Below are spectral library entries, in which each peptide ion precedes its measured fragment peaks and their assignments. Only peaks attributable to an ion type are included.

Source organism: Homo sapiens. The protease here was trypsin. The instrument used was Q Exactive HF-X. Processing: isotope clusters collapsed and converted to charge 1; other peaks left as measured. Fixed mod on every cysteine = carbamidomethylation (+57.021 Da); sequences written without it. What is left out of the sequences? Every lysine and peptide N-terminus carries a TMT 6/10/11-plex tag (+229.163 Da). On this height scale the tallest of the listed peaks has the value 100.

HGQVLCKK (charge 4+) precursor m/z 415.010
101.07, 8 (immonium Q)
110.07, 6 (immonium H)
133.04, 3 (immonium C(cam))
184.12, 29 (b1++)
186.09, 4 (GQ internal)
212.63, 5 (b2++)
230.17, 35 (intact tag)
326.19, 4 (b4++)
339.23, 7 (a1)
367.23, 20 (b1)
376.28, 16 (y1)
424.25, 21 (b2)
524.31, 40 (a3)
552.31, 86 (b3)
623.38, 13 (a4)
651.38, 9 (b4)
733.53, 20 (y2)
893.56, 100 (y3)
1006.65, 96 (y4)
1105.72, 31 (y5)
1216.75, 4 (y6-NH3)
Certainty: almost certain, 99%

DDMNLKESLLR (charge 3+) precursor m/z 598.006
102.05, 5 (immonium E)
104.05, 6 (immonium M)
158.09, 6 (y1-NH3)
175.12, 33 (y1)
230.17, 56 (intact tag)
345.20, 7 (b1)
460.22, 16 (b2)
488.32, 8 (y4)
705.31, 9 (b4)
1175.65, 10 (b6)
1304.69, 12 (b7)
1332.79, 15 (y9)
1363.73, 5 (a8)
1373.71, 5 (b8-H2O)
1391.72, 14 (b8)
1447.82, 9 (y10)
1476.81, 10 (a9)
1504.81, 9 (b9)
1792.00, 100 (precursor)
Certainty: almost certain, 99%

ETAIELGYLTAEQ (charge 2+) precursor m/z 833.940
102.05, 10 (immonium E)
136.08, 80 (immonium Y)
147.08, 37 (y1)
173.09, 17 (TA internal)
197.13, 14 (LT-H2O internal)
215.14, 8 (LT internal)
230.17, 75 (intact tag)
258.11, 36 (y2-H2O)
359.21, 9 (b1)
460.26, 9 (b2)
531.30, 33 (b3)
644.38, 38 (b4)
745.43, 8 (a5)
773.42, 100 (b5)
886.51, 42 (b6)
943.53, 41 (b7)
Certainty: almost certain, 99%